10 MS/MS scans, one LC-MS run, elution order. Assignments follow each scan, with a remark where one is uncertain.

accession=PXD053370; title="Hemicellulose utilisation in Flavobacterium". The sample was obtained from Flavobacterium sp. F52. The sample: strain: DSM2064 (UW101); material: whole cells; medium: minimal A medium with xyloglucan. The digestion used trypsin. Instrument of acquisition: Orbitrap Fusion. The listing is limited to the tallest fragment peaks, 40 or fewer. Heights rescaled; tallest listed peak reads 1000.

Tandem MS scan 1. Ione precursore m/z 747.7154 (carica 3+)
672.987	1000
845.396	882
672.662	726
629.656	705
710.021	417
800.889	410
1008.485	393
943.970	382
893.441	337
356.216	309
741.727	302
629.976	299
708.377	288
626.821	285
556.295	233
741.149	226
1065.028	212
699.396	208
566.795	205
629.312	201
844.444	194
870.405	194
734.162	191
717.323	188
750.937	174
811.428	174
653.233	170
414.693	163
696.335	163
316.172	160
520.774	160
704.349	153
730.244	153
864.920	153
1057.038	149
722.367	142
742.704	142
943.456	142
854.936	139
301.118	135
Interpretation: LIETGKGEPNATGKPQTENEK
Match confidence: 0.60
Peak identities: 845.396 = y7, 943.456 = y18 2+, 629.312 = y18 3+, 710.021 = y20 3+, 356.216 = b3, 699.396 = b7, 811.428 = b16 2+, 414.693 = y7-NH3 2+

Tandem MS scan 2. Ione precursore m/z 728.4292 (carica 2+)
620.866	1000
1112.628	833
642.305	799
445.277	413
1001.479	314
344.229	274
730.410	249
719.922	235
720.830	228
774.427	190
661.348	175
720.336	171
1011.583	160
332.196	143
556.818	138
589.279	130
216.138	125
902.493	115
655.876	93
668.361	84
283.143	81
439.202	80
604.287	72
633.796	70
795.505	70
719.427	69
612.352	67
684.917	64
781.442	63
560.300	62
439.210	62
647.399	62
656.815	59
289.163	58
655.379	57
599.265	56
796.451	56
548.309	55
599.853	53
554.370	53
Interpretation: SKKPIQLTDIGQK
Match confidence: 0.99
Residues the ladder does not order: P4-I5, G11-Q12
Peak identities: 332.196 = y3, 445.277 = y4, 560.300 = y5, 661.348 = y6, 774.427 = y7, 902.493 = y8, 1112.628 = y10, 556.818 = y10 2+, 620.866 = y11 2+, 684.917 = y12 2+, 216.138 = b2, 344.229 = b3, 554.370 = b5, 795.505 = b7, 1011.583 = b9, 655.379 = b12 2+, 548.309 = y10-NH3 2+, 612.352 = y11-NH3 2+, 719.427 = prec-H2O 2+, 719.922 = prec-NH3 2+, 668.361 = internal PIQLTD

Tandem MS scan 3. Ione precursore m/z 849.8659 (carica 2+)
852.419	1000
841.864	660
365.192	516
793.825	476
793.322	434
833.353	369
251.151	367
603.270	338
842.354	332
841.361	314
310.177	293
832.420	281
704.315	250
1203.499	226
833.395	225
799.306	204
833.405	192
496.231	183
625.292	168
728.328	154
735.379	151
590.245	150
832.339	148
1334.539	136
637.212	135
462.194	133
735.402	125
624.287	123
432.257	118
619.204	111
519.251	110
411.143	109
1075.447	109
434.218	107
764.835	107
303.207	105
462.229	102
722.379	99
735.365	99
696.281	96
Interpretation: LHNMQTMDSMAEYK
Match confidence: 0.99
Residues the ladder does not order: T6-D8, S9-E12, Y13-K14
Peak identities: 310.177 = y2, 728.328 = y6, 1075.447 = y9, 1203.499 = y10, 1334.539 = y11, 793.322 = y13 2+, 251.151 = b2, 365.192 = b3, 496.231 = b4, 624.287 = b5, 841.361 = prec-NH3 2+, 793.825 = y13 2+ M+1

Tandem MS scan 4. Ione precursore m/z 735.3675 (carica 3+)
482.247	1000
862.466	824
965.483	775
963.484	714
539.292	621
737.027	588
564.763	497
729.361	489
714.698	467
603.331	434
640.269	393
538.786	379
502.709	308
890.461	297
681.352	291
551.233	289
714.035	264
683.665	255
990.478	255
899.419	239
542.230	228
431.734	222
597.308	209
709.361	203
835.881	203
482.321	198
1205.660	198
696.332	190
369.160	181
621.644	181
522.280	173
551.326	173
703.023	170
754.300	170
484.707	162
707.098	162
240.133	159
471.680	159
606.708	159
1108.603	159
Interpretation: M[+15.9949]KTTTSLAYDIPGKFEETR
Match confidence: 0.60
Peak identities: 963.484 = y8, 482.247 = y8 2+, 538.786 = y9 2+, 564.763 = b10 2+, 714.035 = prec-CH4SO 3+, 729.361 = prec-H2O 3+

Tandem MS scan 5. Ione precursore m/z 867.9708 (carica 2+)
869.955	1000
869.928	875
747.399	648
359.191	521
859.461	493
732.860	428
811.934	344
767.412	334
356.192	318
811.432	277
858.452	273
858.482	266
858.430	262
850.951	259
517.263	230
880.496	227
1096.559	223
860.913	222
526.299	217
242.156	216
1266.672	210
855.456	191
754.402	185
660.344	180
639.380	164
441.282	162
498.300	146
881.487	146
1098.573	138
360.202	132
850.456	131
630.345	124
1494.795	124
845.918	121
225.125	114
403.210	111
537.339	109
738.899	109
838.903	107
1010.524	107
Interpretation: LQNLGITDIHLGTPDK
Match confidence: 0.99
Residues the ladder does not order: T7-D8, G12-T13, P14-K16
Peak identities: 359.191 = y3, 517.263 = y5, 630.345 = y6, 767.412 = y7, 880.496 = y8, 1096.559 = y10, 1266.672 = y12, 747.399 = y14 2+, 811.432 = y15 2+, 356.192 = b3, 526.299 = b5, 639.380 = b6, 855.456 = b8, 738.899 = y14-NH3 2+, 225.125 = b2-NH3, 498.300 = a5, 859.461 = prec-NH3 2+, 811.934 = y15 2+ M+1

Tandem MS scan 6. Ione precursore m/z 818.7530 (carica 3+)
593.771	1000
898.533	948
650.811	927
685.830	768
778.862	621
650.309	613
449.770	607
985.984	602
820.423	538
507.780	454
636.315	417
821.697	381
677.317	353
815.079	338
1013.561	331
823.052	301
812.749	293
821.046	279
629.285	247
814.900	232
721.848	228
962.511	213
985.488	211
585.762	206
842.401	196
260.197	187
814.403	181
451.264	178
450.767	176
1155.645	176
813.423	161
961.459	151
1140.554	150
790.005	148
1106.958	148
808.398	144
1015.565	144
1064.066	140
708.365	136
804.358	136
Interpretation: SDIHFEITQDLAADPGGNTVILK
Match confidence: 0.90
Residues the ladder does not order: S1-I7, T8-D10, P15-I21, L22-K23
Peak identities: 260.197 = y2, 898.533 = y9, 449.770 = y9 2+, 1013.561 = y10, 842.401 = b7, 593.771 = b10 2+, 650.309 = b11 2+, 685.830 = b12 2+, 778.862 = b14 2+, 677.317 = b12-NH3 2+, 814.403 = a7, 812.749 = prec-H2O 3+, 650.811 = b11 2+ M+1

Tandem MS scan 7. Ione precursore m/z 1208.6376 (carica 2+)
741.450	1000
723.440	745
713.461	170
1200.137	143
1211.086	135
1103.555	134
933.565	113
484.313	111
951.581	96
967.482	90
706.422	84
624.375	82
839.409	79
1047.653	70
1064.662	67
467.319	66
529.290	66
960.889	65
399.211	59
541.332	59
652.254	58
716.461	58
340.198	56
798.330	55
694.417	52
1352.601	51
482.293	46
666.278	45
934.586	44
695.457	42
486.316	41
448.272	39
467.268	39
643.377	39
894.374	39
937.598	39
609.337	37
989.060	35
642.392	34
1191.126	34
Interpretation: LVLGTGTVPILPDFVDLNEM[+15.9949]EK
Match confidence: 0.90
Residues the ladder does not order: L1-T5, P9-I10, P12-V15, D16-L17, N18-K22
Peak identities: 666.278 = y5, 894.374 = y7, 1352.601 = y11, 484.313 = b5, 541.332 = b6, 642.392 = b7, 741.450 = b8, 951.581 = b10, 1064.662 = b11, 624.375 = b7-H2O, 723.440 = b8-H2O, 933.565 = b10-H2O, 1200.137 = prec-NH3 2+

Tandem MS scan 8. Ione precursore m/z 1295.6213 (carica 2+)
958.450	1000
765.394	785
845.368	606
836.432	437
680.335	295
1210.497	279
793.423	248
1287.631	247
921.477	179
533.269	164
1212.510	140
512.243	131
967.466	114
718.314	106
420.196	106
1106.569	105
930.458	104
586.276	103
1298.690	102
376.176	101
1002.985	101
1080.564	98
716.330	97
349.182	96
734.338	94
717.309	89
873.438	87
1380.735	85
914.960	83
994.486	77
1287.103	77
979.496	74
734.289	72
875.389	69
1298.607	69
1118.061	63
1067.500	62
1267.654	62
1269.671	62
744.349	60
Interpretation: IEDVEMQLPVLIGDYTDFYSSR
Match confidence: 0.90
Residues the ladder does not order: I1-V4, P9-L11, G13-Y15, T16-F18, S20-R22
Peak identities: 349.182 = y3, 512.243 = y4, 875.389 = y7, 1210.497 = y10, 873.438 = y15 2+, 1002.985 = y17 2+, 1067.500 = y18 2+, 717.309 = b6, 845.368 = b7, 958.450 = b8, 1267.654 = b11, 1380.735 = b12, 930.458 = a8, 1287.103 = prec-NH3 2+

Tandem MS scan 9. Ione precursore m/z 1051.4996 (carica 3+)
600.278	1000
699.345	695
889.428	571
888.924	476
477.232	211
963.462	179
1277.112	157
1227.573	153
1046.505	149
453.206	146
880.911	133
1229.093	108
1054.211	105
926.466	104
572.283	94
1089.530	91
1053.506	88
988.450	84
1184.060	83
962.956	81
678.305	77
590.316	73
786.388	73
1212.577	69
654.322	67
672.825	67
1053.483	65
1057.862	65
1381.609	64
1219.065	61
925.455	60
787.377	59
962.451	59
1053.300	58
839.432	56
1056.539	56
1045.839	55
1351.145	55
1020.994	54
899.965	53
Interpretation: [-17.0265]-QNLNFVSNSELFPTSFQQYSTFLSENK
Match confidence: 0.90
Residues the ladder does not order: Q1-N4, N8-L11, P13-F16, Q17-Y19, S20-F22, S24-K27
Peak identities: 477.232 = y4, 590.316 = y5, 925.455 = y8, 672.825 = y11 2+, 888.924 = y15 2+, 962.451 = y16 2+, 1184.060 = y20 2+, 1227.573 = y21 2+, 1277.112 = y22 2+, 453.206 = b4, 600.278 = b5, 699.345 = b6, 1219.065 = y21-NH3 2+, 572.283 = a5, 889.428 = y15 2+ M+1, 962.956 = y16 2+ M+1, 963.462 = y16 2+ M+2

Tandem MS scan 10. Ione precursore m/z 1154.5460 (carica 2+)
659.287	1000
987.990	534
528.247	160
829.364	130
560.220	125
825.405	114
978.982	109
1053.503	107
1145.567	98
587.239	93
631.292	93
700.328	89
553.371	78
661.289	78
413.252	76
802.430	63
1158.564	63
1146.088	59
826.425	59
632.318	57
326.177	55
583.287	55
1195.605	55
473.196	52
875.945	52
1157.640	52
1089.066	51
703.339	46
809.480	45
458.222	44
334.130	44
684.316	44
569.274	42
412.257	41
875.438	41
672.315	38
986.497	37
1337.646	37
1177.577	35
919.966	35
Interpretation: MAMPEVPEDIFM[+15.9949]DGLNELLK
Match confidence: 0.90
Residues the ladder does not order: M1-A2, P4-E5, P7-I10, F11-K20
Peak identities: 1195.605 = y10, 825.405 = y14 2+, 987.990 = y17 2+, 1053.503 = y18 2+, 334.130 = b3, 560.220 = b5, 659.287 = b6, 1177.577 = y10-H2O, 978.982 = y17-H2O 2+, 631.292 = a6
Likely also present: NQTENIEPLLDMVIANVPAPK, 2+, precursor 1153.60. Ions: 412.257 = y4, 473.196 = b4, 587.239 = b5, 700.328 = b6, 829.364 = b7